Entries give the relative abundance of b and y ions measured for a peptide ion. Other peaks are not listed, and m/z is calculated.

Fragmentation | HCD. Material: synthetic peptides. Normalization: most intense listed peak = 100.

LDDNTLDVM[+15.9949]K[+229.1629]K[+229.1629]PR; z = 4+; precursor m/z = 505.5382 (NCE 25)
175.119 4 "y1"
229.118 13 "b2"
272.172 42 "y2"
344.145 2 "b3"
411.602 7 "y6³⁺"
449.944 4 "y7³⁺"
487.639 9 "y8³⁺"
521.322 11 "y9³⁺"
559.336 17 "y10³⁺"
597.678 84 "y11³⁺"
636.020 100 "y12³⁺"

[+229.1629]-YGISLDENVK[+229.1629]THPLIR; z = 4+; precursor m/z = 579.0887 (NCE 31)
175.119 33 "y1"
479.291 33 "y10³⁺"
498.340 100 "y4"
547.356 50 "y7²⁺"
563.339 67 "b3"
650.371 50 "b4"
653.911 33 "y9²⁺"
718.433 50 "y10²⁺"
736.446 17 "y6"
763.455 17 "b5"
775.946 67 "y11²⁺"
789.451 33 "b10²⁺"
832.488 17 "y12²⁺"
839.974 33 "b11²⁺"
878.482 33 "b6"
1007.525 17 "b7"

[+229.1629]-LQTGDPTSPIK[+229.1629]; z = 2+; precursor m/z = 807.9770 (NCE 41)
343.254 66 "b1"
376.276 78 "y1"
471.313 48 "b2"
489.360 8 "y2"
572.361 14 "b3"
586.413 69 "y3"
629.382 13 "b4"
673.445 30 "y4"
744.409 100 "b5"
774.492 5 "y5"
841.462 2 "b6"
871.545 42 "y6"
942.509 5 "b7"
1029.541 4 "b8"
1043.593 3 "y8"
1144.641 2 "y9"
1239.678 1 "b10"
1272.700 1 "y10"

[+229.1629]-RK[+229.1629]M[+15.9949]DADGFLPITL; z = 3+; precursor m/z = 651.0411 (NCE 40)
132.102 25 "y1"
233.150 67 "y2"
386.271 3 "b1"
443.286 5 "y4"
445.786 2 "b3²⁺"
503.299 24 "b4²⁺"
538.818 3 "b5²⁺"
596.331 46 "b6²⁺"
624.842 41 "b7²⁺"
698.376 100 "b8²⁺"
754.918 40 "b9²⁺"
803.445 4 "b10²⁺"
1395.745 2 "b8"

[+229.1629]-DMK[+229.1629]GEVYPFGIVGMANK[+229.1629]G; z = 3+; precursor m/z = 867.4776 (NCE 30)
345.197 7 "b1"
433.297 7 "y2"
445.762 2 "b4²⁺"
453.257 4 "y7²⁺"
510.283 28 "b5²⁺"
547.340 17 "y3"
559.818 42 "b6²⁺"
618.377 23 "y4"
641.349 100 "b7²⁺"
660.371 13 "y11²⁺"
689.876 14 "b8²⁺"
741.902 6 "y12²⁺"
749.418 19 "y5"
763.410 24 "b9²⁺"
791.437 7 "y13²⁺"
791.921 68 "b10²⁺"
806.439 66 "y6"
833.496 3 "b3"
848.463 60 "b11²⁺"
890.517 1 "b4"
897.997 33 "b12²⁺"
905.508 42 "y7"
926.508 17 "b13²⁺"
992.028 4 "b14²⁺"
1018.592 6 "y8"
1019.560 7 "b5"
1027.546 5 "b15²⁺"
1075.613 14 "y9"
1084.568 3 "b16²⁺"
1118.628 10 "b6"
1128.618 3 "y17²⁺"
1222.682 17 "y10"
1281.691 19 "b7"
1319.734 20 "y11"
1482.798 3 "y12"
1582.834 2 "b10"
1695.918 2 "b11"